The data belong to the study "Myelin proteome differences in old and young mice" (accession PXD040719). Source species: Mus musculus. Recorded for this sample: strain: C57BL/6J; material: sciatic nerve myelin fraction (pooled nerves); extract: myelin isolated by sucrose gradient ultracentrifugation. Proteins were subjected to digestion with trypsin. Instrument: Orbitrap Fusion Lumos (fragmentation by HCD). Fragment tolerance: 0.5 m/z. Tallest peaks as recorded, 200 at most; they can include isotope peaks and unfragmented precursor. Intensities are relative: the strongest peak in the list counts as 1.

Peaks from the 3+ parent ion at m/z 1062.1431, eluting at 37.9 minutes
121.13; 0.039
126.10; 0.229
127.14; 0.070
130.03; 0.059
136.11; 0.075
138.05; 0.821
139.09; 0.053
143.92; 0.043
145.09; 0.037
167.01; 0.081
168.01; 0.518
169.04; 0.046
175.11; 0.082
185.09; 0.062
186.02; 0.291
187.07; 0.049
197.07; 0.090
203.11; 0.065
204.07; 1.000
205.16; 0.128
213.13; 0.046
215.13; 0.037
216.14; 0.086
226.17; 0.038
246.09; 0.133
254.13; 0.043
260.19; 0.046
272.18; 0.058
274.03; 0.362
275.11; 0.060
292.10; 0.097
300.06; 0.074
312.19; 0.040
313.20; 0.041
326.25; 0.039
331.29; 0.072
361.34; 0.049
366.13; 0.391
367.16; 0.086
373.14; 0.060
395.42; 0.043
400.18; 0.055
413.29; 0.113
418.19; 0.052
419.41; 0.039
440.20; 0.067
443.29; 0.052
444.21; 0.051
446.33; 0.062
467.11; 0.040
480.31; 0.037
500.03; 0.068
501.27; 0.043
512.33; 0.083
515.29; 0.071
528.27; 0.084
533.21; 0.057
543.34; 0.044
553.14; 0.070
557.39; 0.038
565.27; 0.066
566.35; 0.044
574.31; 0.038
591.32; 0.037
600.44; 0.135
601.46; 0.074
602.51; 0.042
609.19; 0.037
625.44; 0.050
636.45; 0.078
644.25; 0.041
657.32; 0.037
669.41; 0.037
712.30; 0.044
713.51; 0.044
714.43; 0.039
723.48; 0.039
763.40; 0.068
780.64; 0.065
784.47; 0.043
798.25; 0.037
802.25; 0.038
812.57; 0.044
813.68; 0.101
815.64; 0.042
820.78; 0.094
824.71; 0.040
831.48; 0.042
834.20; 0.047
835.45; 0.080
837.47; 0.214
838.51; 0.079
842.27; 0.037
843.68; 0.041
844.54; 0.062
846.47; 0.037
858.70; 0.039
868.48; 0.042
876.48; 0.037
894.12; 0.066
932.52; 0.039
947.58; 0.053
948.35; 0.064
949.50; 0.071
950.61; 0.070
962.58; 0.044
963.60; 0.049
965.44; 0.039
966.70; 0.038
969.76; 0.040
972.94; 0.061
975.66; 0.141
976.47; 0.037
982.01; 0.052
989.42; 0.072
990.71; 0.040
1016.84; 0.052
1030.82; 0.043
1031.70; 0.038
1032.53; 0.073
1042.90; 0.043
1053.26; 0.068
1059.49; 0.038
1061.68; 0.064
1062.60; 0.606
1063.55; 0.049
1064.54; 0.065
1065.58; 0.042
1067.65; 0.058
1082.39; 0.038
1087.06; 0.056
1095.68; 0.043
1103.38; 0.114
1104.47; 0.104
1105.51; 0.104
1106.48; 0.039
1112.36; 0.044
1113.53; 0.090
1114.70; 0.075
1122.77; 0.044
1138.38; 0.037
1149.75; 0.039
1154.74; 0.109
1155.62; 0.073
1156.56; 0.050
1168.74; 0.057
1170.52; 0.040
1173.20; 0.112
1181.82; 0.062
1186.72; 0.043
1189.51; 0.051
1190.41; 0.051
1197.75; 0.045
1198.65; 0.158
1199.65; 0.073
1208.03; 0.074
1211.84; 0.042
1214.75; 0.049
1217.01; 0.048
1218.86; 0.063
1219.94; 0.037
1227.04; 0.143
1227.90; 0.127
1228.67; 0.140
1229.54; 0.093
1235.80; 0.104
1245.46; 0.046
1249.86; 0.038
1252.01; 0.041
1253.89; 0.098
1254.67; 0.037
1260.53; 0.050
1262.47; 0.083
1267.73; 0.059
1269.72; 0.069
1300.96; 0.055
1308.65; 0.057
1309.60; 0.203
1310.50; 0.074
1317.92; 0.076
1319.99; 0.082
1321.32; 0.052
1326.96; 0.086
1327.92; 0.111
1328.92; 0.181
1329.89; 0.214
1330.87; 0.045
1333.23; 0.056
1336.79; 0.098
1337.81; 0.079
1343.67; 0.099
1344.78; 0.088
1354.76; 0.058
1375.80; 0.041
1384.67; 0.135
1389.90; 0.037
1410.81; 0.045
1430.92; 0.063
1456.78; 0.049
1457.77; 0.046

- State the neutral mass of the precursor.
  The m/z less the proton mass (1.00728), all multiplied by 3, is 3183.407 Da.

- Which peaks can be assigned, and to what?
  Y immonium = 136.11, y1 = 175.11, b2 = 203.11, y2 = 312.19, b4 = 418.19, y3 = 440.20, b5 = 533.21, y5 = 636.45, y6 = 723.48, y8 = 837.47, y8 13C = 838.51, y17^2+ = 975.66, y20^2+ = 1103.38, y10 = 1113.53, y10 13C = 1114.70, y21^2+ = 1154.74, y11 = 1228.67, y11 13C = 1229.54, y23^2+ = 1262.47, y24^2+ = 1326.96, y12 = 1343.67, y12 13C = 1344.78, y13 = 1456.78, y13 13C = 1457.77

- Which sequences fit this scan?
  DSSQDEQSCAAIYTTQLDDYLGGSPVQHR (99%)

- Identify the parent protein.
  Advillin (Avil, O88398), residues 66 to 94.

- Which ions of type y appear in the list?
  y1, y2, y3, y5, y6, y8, y10, y11, y12, y13, y17, y20, y21, y23 and y24.

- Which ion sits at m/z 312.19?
  Peak at m/z 312.19, assigned y2: the last 2 residues (HR), charge 1+.